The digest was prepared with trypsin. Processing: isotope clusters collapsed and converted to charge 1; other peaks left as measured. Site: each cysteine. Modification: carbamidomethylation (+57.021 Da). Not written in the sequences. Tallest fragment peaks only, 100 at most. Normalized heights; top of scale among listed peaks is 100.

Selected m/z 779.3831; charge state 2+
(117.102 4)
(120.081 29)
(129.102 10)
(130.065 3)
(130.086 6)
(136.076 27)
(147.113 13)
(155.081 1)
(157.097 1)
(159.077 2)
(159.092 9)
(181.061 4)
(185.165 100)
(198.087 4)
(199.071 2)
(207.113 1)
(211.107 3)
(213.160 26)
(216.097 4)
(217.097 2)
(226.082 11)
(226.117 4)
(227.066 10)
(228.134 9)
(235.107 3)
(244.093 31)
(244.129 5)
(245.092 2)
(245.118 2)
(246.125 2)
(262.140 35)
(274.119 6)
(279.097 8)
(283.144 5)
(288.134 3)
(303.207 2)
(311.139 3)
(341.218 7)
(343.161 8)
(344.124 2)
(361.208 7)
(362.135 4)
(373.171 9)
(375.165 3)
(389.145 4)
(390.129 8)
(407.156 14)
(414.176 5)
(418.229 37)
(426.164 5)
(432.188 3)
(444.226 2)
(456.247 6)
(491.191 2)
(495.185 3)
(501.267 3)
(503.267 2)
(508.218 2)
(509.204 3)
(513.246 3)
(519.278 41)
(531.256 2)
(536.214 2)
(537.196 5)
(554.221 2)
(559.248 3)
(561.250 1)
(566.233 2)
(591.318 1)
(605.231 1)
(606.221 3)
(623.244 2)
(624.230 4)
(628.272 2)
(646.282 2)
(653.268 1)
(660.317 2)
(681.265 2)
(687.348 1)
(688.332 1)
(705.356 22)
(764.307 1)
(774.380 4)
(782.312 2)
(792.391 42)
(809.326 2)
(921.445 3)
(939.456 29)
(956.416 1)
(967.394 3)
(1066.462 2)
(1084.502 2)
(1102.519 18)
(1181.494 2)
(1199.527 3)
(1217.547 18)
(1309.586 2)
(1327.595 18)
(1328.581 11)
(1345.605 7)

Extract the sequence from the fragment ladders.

The precursor m/z of 779.3831 at charge 2+ translates to a neutral mass of 1556.752 Da.

y series, reading in from the C-terminus, initial value water plus a proton (19.018):
y1 147.113: +128.095 = K
y2 262.140: +115.027 = D
y3 361.208: +99.068 = V
y4 418.229: +57.021 = G
y5 519.278: +101.049 = T
y6 705.356: +186.078 = W
y7 792.391: +87.035 = S
y8 939.456: +147.065 = F
y9 1102.519: +163.063 = Y
y10 1217.547: +115.028 = D
y11 1345.605: +128.058 = Q
Remainder from the last y ion to MH+: 212.15 = perhaps L/I + V (order unknown)

The b series goes from the N-terminus, and its starting value is a proton (1.007):
b2 213.160: +212.153 = perhaps L/I + V (order unknown)
b3 341.218: +128.058 = Q
b4 456.247: +115.029 = D

Result: {212.153}QDYFSWTGVDK, incomplete where a mass is shown.

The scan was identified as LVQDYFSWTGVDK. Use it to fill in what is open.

- LV: calculated 212.152, observed 212.153
Its calculated mass is 1556.751 Da, and the precursor gives 1556.752.

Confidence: 99%
Fragment matches: 185.17 is a2; 792.39 is y7; 519.28 is y5; 418.23 is y4; 262.14 is y2; 244.09 is int QD; 120.08 is imm. F; 939.46 is y8; 136.08 is imm. Y; 213.16 is b2; 705.36 is y6; 1217.55 is y10; 1327.60 is y11-18; 1102.52 is y9; 407.16 is int QDY; 147.11 is y1; 1328.58 is y11-17; 129.10 is y1-18; 159.09 is imm. W; 228.13 is int VQ; 373.17 is int TGVD; 343.16 is int VQD; 279.10 is int DY; 1345.61 is y11; 361.21 is y3; 341.22 is b3; 130.09 is y1-17; 456.25 is b4; 274.12 is int SW; 426.16 is int DYF; 244.13 is y2-18; 283.14 is int YF-28; 216.10 is int QD-28; 774.38 is y7-18; 375.17 is int SWT; 501.27 is y5-18; 235.11 is int FS; 311.14 is int YF; 288.13 is int WT; 1199.53 is y10-18; 432.19 is int SWTG; 921.45 is y8-18; 217.10 is int FS-18; 159.08 is int TG; 246.13 is int SW-28; 554.22 is int QDYF; 1084.50 is y9-18; 444.23 is int WTGV; 207.11 is int FS-28; 687.35 is y6-18; 688.33 is y6-17; 157.10 is int GV